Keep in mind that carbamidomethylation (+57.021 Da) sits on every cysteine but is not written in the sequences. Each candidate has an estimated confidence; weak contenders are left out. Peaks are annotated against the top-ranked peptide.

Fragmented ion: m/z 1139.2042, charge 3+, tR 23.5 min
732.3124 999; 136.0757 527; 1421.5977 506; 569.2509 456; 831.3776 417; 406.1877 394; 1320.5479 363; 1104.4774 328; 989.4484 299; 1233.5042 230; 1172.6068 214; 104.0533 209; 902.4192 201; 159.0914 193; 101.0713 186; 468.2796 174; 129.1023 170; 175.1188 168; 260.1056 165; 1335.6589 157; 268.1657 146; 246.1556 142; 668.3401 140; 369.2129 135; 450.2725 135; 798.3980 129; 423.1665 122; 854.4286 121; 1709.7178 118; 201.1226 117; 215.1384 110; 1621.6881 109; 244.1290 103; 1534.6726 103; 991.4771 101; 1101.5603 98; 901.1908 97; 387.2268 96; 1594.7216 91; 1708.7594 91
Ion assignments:
175.1188 → y1
246.1556 → y2
406.1877 → y3
569.2509 → y4
732.3124 → y5
831.3776 → y6
902.4192 → y7
989.4484 → y8
1104.4774 → y9
1233.5042 → y10
1320.5479 → y11
1421.5977 → y12
1534.6726 → y13
1621.6881 → y14
1708.7594 → y15
387.2268 → b4
1101.5603 → b11
1172.6068 → b12
1335.6589 → b13
668.3401 → b13(2+)
854.4286 → b16(2+)
268.1657 → b3-18
369.2129 → b4-18
468.2796 → b5-18
201.1226 → TV internal
215.1384 → TL internal
244.1290 → DK internal
260.1056 → MQ internal
423.1665 → YMQ internal
101.0713 → imm(Q)
104.0533 → imm(M)
136.0757 → imm(Y)
Peptide: ATLTVDKPSSTAYMQLSSLTSEDSAVYYCAR (prob. 0.99)
PTMs: only the fixed ones | Chemical formula: C146H231N37O53S2 | Calculated mass: 3414.5959 Da | Mass error: -1.5 ppm | Intensity explained: 88% | Cleavages seen: 19 of 30 | Neutral mass: 3414.591 Da | Stretches of unproven order: A1-T4, V5-T11, M14-L16

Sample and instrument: The protease used was trypsin. Instrument and fragmentation method: Q Exactive HF, HCD.